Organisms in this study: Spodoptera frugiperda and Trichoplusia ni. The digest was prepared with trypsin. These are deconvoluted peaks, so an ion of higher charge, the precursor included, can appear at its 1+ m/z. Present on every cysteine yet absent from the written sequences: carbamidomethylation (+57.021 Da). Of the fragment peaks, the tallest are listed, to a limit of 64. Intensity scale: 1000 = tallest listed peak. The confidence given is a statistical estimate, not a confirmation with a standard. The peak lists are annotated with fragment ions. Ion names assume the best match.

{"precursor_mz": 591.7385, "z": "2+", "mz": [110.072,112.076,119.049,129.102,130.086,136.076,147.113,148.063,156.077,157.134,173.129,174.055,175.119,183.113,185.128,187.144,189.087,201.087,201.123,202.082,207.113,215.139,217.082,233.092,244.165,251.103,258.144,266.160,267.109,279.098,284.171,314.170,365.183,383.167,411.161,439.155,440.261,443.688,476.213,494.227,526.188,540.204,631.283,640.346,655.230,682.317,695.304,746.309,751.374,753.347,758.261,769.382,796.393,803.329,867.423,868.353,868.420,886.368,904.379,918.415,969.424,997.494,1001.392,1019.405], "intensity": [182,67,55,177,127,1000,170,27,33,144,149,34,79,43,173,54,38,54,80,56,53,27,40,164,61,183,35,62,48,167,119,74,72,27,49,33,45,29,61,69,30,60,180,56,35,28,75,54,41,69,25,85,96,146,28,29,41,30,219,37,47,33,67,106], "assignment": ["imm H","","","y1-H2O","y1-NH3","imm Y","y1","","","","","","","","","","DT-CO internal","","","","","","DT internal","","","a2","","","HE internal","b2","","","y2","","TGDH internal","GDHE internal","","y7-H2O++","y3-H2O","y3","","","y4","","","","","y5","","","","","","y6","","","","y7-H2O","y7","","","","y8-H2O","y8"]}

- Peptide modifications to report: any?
  Yes, specifically dioxidation on W8.

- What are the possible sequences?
  YDTGDHEW[+31.9898]K
Certainty: good
Other contenders: none in contention

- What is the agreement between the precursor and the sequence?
  With a calculated m/z of 591.7385, the error comes to -0.1 ppm.

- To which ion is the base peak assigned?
  The ion at m/z 136.076 is imm Y, corresponding to the immonium ion of tyrosine.